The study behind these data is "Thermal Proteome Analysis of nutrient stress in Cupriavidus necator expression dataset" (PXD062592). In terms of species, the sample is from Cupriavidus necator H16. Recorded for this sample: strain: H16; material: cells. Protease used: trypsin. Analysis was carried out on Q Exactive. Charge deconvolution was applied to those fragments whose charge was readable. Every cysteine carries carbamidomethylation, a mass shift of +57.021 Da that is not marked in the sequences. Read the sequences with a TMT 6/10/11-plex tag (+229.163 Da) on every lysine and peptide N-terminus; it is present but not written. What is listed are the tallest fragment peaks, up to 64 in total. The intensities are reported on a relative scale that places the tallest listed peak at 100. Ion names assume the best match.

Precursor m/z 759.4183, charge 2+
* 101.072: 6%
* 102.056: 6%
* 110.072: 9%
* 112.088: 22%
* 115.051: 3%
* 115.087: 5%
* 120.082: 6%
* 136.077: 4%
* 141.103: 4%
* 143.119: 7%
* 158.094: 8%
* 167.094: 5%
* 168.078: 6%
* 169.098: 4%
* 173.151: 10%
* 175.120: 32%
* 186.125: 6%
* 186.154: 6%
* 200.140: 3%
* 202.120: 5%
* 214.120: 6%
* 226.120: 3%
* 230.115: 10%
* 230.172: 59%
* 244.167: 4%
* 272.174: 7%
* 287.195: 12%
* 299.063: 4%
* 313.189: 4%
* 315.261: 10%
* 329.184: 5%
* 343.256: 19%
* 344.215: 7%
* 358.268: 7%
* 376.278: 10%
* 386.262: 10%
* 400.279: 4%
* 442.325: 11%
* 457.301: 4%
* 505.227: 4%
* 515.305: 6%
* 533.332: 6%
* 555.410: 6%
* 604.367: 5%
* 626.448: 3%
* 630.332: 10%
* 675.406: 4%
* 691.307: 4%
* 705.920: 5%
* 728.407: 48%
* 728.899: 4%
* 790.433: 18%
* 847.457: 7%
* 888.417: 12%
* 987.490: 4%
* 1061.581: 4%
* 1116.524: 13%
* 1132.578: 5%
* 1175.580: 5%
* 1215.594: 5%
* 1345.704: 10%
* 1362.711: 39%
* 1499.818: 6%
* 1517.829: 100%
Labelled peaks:
y1	175.120
y7	728.407
y11	1132.578
b1	287.195
b2	386.262
b3	533.332
b4	604.367
b5	675.406
b6	790.433
b7	847.457
y1-NH3	158.094
a2	358.268
parent	1517.829
Imm-Q	101.072
Imm-R-NH3	112.088
Imm-F	120.082
whole tag	230.172
First choice: GVFAADGPQASLR
Posterior probability: 99%
PTMs: only the fixed ones
Formula: C64[13C]4H109N18[15N]O20
Mass error: +1.3 ppm
Explained intensity: 52%
Cleavages seen: 8 of 12
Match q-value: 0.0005
From protein: TAXI family TRAP transporter solute-binding subunit (H16_B2143, Q0JZ99)
Species: Cupriavidus necator
Observed mass: 1516.822 Da
Residues whose order the peaks leave open: P8-L12